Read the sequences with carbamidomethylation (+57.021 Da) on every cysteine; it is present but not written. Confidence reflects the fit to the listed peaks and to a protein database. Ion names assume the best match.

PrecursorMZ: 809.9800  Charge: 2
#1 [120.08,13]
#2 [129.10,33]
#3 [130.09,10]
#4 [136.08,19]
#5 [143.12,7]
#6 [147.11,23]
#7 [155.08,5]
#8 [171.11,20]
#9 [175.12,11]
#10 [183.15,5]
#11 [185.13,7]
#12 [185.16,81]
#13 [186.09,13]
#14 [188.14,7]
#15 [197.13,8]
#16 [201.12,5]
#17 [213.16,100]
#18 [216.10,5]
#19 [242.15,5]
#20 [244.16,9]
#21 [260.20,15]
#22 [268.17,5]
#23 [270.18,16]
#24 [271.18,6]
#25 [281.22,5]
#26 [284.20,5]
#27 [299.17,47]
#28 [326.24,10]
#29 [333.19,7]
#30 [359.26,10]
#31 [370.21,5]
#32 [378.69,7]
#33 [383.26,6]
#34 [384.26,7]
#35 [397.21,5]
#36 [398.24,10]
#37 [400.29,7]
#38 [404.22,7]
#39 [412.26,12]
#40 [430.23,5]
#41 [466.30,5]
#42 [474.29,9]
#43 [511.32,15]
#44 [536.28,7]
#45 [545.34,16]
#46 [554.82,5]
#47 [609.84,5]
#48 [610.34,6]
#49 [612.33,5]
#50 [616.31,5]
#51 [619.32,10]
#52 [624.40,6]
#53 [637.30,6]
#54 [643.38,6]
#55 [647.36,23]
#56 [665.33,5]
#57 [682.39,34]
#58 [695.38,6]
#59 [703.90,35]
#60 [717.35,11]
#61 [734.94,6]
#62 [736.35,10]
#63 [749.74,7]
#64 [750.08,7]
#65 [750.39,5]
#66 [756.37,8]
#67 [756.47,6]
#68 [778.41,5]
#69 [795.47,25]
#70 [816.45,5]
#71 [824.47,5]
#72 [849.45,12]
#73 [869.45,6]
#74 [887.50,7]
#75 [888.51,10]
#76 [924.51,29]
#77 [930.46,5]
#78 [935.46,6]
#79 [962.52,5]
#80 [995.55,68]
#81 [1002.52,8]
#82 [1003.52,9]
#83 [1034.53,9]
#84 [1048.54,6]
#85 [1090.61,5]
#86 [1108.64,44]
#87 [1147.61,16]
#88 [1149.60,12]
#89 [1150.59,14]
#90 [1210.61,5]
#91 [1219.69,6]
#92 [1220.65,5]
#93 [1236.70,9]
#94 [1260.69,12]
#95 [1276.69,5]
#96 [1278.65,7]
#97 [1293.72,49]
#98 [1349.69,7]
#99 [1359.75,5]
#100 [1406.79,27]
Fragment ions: 147.11 -> y1 +K; 260.20 -> y2 +L; 359.26 -> y3 +V; 474.29 -> y4 +D; 682.39 -> y6 +HA; 795.47 -> y7 +I; 398.24 -> y7^2; 924.51 -> y8 +E; 995.55 -> y9 +A; 1108.64 -> y10 +L; 554.82 -> y10^2; 1236.70 -> y11 +Q; 1293.72 -> y12 +G; 647.36 -> y12^2; 1406.79 -> y13 +I; 703.90 -> y13^2; 213.16 -> b2 +IV; 326.24 -> b3 +I; 383.26 -> b4 +G; 511.32 -> b5 +Q; 624.40 -> b6 +L; 1260.69 -> b12; 1359.75 -> b13 +V; 129.10 -> y1-H2O; 130.09 -> y1-NH3; 1090.61 -> y10-H2O; 609.84 -> y11-H2O^2; 1276.69 -> y12-NH3; 695.38 -> y13-NH3^2; 185.16 -> a2; 143.12 -> internal IG-CO; 171.11 -> internal IG; 185.13 -> internal LA; 186.09 -> internal GQ; 242.15 -> internal QL; 270.18 -> internal VIG; 299.17 -> internal IGQ; 370.21 -> internal GQLA; 412.26 -> internal IGQL; 610.34 -> y11-H2O^2+i
Best hit: IVIGQLAEIHADVLK [almost certain]
Molecular formula: C74H127N19O21
Calculated monoisotopic mass: 1617.9454 Da
Precursor error: +0.0 ppm
Intensity explained: 66%
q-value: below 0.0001
Source protein: Apolipophorins (100120378, A0A7M7G5E8)
Measured neutral mass: 1617.945 Da

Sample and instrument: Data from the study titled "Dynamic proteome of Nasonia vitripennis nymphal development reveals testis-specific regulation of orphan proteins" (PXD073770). Sample source (organism): Nasonia vitripennis. The sample was digested using trypsin. Mass spectrometer used: Q Exactive HF.